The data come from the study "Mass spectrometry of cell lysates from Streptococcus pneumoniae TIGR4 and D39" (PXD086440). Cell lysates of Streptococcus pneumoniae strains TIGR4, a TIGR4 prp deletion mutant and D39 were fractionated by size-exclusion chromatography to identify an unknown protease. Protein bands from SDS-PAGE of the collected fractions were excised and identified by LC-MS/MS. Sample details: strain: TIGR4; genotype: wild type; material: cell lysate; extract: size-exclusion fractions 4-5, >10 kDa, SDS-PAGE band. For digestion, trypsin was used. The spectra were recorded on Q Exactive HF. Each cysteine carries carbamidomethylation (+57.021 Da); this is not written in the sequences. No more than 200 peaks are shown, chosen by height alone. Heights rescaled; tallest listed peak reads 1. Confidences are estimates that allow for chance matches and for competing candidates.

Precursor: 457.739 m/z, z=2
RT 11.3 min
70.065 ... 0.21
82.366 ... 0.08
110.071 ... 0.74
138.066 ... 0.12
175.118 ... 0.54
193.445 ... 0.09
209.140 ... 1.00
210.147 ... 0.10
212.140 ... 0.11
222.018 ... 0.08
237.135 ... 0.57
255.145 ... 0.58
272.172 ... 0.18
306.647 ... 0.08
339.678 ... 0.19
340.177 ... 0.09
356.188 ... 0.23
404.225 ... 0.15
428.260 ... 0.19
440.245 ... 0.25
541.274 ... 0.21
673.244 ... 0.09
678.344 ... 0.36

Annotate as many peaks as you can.
y1 175.118; y3 404.225; y5 678.344; y5^2 339.678; b2 237.135; b3-18 356.188; a2 209.140; immonium H 110.071; y5^2 13C 340.177

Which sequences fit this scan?
HVHHTQR [firm, 99%]

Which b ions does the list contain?
b2.